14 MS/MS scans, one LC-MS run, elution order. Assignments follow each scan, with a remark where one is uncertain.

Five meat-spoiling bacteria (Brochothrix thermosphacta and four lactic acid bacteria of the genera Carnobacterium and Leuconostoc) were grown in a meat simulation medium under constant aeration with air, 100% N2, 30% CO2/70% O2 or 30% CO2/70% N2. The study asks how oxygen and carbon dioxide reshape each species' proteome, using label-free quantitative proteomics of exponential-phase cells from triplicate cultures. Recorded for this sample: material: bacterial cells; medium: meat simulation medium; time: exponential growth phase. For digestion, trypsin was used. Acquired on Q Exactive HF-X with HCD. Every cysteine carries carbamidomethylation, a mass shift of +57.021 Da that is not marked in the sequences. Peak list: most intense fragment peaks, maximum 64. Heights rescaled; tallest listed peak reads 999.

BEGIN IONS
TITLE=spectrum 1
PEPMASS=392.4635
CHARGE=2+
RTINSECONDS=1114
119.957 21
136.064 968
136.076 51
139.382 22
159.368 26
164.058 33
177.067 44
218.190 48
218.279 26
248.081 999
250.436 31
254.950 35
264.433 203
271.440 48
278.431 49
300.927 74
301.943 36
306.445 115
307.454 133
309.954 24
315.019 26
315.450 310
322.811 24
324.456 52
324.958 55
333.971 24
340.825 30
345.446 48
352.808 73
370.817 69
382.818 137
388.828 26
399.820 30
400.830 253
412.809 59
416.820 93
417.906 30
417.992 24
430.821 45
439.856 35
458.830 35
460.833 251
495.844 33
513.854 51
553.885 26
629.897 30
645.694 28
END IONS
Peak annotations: -
Best candidate: none found

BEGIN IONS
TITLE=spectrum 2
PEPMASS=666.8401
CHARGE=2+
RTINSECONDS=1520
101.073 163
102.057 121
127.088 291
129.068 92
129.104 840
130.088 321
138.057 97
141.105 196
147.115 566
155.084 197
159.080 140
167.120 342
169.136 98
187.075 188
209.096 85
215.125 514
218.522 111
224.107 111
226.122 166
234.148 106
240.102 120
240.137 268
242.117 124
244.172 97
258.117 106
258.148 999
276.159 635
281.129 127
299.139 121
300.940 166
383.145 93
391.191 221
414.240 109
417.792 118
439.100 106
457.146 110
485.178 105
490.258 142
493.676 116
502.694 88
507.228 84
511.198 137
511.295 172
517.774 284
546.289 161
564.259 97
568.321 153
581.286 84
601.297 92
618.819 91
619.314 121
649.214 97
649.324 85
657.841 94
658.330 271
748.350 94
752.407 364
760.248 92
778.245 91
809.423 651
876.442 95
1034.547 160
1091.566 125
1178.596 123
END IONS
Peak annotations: -
Best candidate: no reliable match

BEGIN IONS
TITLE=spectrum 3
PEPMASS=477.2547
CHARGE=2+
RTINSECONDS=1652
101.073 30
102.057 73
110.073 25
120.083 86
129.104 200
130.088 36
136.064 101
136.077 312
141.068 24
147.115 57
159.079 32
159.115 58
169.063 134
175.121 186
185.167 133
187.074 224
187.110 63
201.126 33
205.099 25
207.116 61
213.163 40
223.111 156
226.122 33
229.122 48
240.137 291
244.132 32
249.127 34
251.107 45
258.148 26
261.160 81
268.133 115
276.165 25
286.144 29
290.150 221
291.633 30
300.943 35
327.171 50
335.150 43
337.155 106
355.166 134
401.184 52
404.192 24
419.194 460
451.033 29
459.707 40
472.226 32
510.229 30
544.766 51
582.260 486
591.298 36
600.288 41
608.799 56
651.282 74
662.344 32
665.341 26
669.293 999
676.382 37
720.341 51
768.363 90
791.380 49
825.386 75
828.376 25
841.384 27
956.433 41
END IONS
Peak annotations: -
Best candidate: not identified

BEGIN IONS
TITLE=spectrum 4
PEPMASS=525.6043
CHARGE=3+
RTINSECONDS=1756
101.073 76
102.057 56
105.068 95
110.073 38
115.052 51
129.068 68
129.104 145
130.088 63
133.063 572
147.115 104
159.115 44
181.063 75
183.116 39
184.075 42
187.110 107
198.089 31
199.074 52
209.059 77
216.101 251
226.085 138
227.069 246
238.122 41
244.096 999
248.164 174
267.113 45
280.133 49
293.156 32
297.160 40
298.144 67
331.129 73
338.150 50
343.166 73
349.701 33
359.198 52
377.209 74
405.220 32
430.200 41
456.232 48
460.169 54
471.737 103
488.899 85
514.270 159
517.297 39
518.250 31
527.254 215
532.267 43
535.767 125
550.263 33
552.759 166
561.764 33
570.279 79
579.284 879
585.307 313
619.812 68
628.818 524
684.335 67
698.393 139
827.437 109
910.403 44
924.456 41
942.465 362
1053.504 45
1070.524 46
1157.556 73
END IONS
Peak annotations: -
Best candidate: unknown

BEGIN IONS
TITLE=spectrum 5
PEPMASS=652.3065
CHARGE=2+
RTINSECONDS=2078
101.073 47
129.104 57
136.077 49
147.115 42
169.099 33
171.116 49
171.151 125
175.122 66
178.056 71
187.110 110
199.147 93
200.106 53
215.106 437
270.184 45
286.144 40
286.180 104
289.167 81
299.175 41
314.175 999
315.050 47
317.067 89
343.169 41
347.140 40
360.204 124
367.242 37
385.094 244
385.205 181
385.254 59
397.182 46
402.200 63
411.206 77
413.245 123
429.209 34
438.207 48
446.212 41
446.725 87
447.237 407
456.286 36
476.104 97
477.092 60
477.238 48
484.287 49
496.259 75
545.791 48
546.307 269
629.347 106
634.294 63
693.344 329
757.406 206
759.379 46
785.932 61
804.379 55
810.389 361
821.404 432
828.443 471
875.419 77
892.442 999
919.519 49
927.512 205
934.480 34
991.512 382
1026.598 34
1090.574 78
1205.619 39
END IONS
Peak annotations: -
Best candidate: unknown

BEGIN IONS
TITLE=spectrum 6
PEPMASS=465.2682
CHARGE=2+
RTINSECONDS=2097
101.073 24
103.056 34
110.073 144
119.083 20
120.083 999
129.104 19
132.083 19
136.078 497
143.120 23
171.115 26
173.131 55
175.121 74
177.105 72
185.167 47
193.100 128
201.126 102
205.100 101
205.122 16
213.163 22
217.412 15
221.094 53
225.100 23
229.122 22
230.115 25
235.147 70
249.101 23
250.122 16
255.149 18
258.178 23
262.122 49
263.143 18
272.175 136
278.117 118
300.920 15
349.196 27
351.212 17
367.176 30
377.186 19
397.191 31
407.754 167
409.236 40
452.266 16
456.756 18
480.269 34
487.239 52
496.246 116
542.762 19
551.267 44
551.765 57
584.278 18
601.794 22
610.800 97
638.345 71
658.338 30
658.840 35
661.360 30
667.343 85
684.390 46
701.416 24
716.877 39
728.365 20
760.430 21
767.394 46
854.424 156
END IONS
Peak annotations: -
Best candidate: unknown

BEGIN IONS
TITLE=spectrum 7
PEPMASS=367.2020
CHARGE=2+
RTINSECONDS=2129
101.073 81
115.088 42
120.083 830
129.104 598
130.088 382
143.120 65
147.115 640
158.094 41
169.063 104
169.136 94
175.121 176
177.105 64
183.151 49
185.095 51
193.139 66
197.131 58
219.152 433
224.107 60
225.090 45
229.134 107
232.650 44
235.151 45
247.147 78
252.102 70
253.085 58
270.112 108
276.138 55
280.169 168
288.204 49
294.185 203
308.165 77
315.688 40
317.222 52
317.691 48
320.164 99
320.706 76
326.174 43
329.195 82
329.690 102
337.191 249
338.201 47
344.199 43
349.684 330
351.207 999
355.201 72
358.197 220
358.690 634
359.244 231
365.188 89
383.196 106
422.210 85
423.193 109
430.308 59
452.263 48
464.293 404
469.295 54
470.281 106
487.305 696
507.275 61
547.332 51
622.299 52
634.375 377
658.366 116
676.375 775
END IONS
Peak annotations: 147.115 y1, 294.185 y2, 351.207 y3, 326.174 b3, 383.196 b4, 129.104 y1-H2O, 130.088 y1-NH3, 193.139 b2-H2O, 308.165 b3-H2O, 365.188 b4-H2O, 422.210 b5-H2O, 183.151 a2, 355.201 a4, 358.197 precursor-H2O++, 358.690 precursor-NH3++, 270.112 int. PDG, 120.083 immonium F
Best candidate: LPDGGFK (30%)

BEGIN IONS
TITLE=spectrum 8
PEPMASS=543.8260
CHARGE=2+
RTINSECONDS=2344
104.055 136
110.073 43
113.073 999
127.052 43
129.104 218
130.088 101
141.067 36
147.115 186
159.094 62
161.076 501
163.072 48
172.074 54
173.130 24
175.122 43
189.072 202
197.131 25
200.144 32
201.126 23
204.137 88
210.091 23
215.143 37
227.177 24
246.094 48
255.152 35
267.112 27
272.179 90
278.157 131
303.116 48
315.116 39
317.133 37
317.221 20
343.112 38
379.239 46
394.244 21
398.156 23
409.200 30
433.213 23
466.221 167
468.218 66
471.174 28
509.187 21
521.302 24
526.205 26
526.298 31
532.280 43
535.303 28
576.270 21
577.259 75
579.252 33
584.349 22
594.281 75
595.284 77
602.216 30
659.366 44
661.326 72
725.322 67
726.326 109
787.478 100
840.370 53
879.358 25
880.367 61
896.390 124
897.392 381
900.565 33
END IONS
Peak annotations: -
Best candidate: none found

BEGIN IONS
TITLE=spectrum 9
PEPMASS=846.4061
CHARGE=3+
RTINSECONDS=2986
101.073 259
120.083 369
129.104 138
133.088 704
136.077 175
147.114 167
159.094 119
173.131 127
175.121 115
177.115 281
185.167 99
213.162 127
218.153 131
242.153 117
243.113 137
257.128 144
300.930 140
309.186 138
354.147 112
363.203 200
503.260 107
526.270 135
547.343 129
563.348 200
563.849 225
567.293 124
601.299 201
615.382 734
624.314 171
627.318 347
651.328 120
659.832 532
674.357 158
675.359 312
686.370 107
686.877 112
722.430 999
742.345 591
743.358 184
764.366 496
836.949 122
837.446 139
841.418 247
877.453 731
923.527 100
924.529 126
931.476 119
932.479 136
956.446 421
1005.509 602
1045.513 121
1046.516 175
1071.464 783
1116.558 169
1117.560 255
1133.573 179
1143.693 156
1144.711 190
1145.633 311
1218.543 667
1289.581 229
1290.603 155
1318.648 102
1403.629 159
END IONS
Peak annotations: -
Best candidate: none found

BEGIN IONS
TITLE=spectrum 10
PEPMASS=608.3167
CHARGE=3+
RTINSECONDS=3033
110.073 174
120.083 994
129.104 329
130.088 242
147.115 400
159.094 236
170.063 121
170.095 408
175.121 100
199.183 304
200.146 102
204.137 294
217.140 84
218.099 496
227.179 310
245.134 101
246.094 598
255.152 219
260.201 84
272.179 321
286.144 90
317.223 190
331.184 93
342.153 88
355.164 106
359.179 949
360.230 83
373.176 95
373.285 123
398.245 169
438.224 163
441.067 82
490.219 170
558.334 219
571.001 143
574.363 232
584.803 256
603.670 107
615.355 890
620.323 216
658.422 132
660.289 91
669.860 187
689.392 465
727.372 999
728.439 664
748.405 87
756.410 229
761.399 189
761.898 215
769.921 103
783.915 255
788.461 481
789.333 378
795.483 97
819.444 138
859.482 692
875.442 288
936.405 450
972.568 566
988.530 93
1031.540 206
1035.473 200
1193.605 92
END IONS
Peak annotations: 147.115 y1, 204.137 y2, 317.223 y3, 574.363 y6, 689.392 y7, 788.461 y8, 660.289 b6, 789.333 b7, 936.405 b8, 1035.473 b9, 129.104 y1-H2O, 130.088 y1-NH3, 373.176 int. VDGT, 120.083 immonium F
Best candidate: KDDSVDEFVVDGTVIGK (99%)
Chemical formula: C79H127N19O30
Matched intensity: 27%
Bond coverage: 9 of 16
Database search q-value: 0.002

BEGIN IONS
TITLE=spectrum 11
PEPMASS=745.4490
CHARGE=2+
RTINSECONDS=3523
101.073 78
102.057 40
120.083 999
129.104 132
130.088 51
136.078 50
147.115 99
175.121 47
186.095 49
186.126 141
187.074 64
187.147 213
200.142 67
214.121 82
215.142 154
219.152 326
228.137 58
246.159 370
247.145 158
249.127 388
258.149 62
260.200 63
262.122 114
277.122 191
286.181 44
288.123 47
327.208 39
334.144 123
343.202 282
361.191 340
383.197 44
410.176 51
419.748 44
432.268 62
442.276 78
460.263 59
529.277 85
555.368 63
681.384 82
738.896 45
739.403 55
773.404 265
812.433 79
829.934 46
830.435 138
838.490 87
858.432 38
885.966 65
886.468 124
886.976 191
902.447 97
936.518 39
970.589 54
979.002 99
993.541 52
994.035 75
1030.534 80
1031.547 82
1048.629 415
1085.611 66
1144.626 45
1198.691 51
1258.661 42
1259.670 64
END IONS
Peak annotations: 175.121 y1, 555.368 y5, 838.490 y8, 419.748 y8++, 1048.629 y10, 215.142 b2, 343.202 b3, 442.276 b4, 187.147 a2, 101.073 immonium Q
Best candidate: TIQVPLPADIPLGR (85%)
Chemical formula: C68H116N18O19
Matched intensity: 19%
Bond coverage: 6 of 13
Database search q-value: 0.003
Probably co-isolated: VFNVLGETIDLKEPFPADAR [z=3] - 246.159 y2, 361.191 b3, 460.263 b4, 529.277 y5, 773.404 y7, 902.447 y8, 1258.661 y11

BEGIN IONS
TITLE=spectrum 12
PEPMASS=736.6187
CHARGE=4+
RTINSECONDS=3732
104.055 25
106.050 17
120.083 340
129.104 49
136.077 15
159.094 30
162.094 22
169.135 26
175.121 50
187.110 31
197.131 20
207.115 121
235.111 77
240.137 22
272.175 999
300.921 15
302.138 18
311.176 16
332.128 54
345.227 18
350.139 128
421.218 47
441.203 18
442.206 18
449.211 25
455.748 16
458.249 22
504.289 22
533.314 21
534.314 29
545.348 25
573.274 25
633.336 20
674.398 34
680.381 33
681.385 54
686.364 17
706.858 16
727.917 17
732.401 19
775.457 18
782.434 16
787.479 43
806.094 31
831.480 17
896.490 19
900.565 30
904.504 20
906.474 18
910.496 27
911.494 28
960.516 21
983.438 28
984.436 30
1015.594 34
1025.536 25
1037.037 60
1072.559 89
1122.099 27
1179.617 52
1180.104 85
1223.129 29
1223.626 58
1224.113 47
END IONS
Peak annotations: -
Best candidate: no peptide assigned

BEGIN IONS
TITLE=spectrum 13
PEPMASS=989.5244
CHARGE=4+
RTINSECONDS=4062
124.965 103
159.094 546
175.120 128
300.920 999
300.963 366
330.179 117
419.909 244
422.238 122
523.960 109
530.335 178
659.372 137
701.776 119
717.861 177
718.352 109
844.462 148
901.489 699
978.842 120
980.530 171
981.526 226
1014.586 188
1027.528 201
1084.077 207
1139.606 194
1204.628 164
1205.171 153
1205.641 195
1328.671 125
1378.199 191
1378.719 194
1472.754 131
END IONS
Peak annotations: 175.120 y1, 530.335 y4, 659.372 y5, 844.462 y7, 901.489 y8, 1014.586 y9, 1027.528 y19++, 1084.077 y20++, 1204.628 y22++, 717.861 b13++, 1328.671 b25++, 1378.199 b26++, 1139.606 y21-NH3++, 159.094 immonium W
Best candidate: GMLEQTKPTTFAELLQISGLSHGTDVWLGNAEELIR (90%)
Chemical formula: C175H280N46O56S
Matched intensity: 49%
Bond coverage: 12 of 35
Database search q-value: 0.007

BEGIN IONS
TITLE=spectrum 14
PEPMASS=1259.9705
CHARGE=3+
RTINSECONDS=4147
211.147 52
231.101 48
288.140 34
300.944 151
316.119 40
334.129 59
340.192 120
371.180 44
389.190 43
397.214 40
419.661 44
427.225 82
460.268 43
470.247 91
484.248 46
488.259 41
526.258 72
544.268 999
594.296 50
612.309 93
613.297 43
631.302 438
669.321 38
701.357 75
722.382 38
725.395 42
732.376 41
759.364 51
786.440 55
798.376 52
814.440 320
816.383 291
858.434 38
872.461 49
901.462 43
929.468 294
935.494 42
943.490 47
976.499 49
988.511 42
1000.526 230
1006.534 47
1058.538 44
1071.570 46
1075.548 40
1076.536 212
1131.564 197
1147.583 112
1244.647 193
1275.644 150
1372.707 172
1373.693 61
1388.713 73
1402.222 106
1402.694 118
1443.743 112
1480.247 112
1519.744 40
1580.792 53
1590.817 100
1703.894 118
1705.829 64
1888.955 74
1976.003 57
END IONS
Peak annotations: 935.494 y8, 1006.534 y9, 1705.829 y16, 1373.693 y27++, 1480.247 y30++, 389.190 b4, 488.259 b5, 988.511 y9-H2O, 371.180 b4-H2O, 470.247 b5-H2O, 858.434 b9-H2O
Best candidate: SIMGVMSLGVGQGADVVITAEGADEAEAIAGIEETMKK (60%)
Probably co-isolated: TEIDKNIWMLQAFLGQSPLEGE [z=2] - 231.101 b2, 334.129 y3, 544.268 y5, 631.302 y6, 701.357 b6, 759.364 y7, 814.440 b7, 816.383 y8, 929.468 y9, 1000.526 b8, 1076.536 y10, 1131.564 b9, 1244.647 b10, 1372.707 b11, 1388.713 y13, 1443.743 b12, 1590.817 b13, 1703.894 b14, 1976.003 b17